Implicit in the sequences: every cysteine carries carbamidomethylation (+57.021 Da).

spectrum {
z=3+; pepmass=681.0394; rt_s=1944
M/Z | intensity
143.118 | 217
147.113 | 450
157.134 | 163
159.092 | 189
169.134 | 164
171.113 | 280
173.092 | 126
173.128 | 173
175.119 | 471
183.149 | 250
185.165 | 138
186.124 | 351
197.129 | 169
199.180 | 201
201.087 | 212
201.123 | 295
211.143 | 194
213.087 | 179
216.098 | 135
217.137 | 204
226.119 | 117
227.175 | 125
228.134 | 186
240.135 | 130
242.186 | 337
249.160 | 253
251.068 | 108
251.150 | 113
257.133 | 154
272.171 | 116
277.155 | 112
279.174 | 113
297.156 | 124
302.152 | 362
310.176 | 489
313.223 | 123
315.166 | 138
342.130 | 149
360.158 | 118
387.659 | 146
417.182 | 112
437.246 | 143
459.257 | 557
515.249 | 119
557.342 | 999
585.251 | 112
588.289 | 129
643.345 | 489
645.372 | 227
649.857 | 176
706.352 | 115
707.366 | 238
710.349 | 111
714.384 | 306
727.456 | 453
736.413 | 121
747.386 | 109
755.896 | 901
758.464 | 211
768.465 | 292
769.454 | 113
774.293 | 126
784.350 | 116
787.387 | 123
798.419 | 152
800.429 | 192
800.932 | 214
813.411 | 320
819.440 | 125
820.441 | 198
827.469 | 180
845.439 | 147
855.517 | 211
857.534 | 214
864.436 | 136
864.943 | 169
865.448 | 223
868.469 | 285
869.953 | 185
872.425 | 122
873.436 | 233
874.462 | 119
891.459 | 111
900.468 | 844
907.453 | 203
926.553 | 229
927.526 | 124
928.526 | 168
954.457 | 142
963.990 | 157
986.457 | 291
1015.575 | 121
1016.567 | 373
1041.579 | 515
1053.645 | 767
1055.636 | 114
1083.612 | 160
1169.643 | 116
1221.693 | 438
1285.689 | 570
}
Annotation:
900.468  y16²⁺
1285.689  y11
643.345  y11²⁺
310.176  y2
147.113  y1
1221.693  y11-CH4SO
242.186  b2
714.384  y6
868.469  y16-CH4SO²⁺
865.448  y15²⁺ iso1
800.932  b15-H2O²⁺
800.429  y14²⁺
827.469  y7
864.943  y15²⁺
928.526  y8
315.166  internal-EGK
297.156  internal-EGK-H2O
313.223  b3
277.155  b5-H2O²⁺
891.459  y16-H2O²⁺
Matches:
1. LKAEEGKPM[Oxidation]LTIGFSIYK	0.99
Precursor error: -0.1 ppm
Cleavages seen: 9 of 17
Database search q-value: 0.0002
Neutral mass: 2040.096 Da

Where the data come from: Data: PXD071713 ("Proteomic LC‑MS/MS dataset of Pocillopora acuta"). The sample comes from Pocillopora acuta. Sample conditions: material: whole larvae (pool of 10); time: stage 4 settler. The peptides result from digestion with trypsin. Instrument = Q Exactive HF; fragmentation = HCD.